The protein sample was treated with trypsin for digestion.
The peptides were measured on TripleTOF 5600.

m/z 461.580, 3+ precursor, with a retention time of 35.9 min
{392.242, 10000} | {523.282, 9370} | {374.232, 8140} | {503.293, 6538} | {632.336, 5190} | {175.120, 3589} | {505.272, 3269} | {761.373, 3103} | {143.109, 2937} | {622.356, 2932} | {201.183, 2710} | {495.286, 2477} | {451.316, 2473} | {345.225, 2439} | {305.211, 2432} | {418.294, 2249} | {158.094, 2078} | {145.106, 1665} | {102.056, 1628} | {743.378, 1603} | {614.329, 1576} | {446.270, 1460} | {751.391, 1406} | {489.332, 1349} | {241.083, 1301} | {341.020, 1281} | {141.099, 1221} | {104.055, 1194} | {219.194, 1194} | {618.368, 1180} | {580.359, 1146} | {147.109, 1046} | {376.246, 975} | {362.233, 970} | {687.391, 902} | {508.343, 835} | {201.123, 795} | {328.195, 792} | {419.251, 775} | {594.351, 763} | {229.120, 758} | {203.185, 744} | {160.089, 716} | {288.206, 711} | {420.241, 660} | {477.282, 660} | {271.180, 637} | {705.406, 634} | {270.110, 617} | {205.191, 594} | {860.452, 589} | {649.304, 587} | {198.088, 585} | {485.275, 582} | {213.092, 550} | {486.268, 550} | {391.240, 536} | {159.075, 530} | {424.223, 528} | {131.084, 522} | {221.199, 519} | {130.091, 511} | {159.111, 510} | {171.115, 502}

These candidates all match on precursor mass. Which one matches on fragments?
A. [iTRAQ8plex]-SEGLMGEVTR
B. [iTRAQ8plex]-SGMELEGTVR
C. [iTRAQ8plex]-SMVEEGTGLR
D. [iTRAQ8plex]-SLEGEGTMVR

The answer is C.

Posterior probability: 99%
Annotation: 392.242 = b1+ | 523.282 = b2+ | 503.293 = y5+ | 632.336 = y6+ | 175.120 = y1+ | 505.272 = b2-H2O+ | 761.373 = y7+ | 622.356 = b3+ | 495.286 = a2+ | 345.225 = y3+ | 305.211 = cleaved tag | 158.094 = y1-NH3+ | 102.056 = immonium E | 743.378 = y7-H2O+ | 614.329 = y6-H2O+ | 446.270 = y4+ | 751.391 = b4+ | 104.055 = immonium M | 201.123 = int(VE-CO) | 328.195 = y3-NH3+ | 594.351 = a3+ | 229.120 = int(VE) | 288.206 = y2+ | 271.180 = y2-NH3+ | 860.452 = y8+ | 485.275 = y5-H2O+ | 486.268 = y5-NH3+ | 159.075 = int(GT)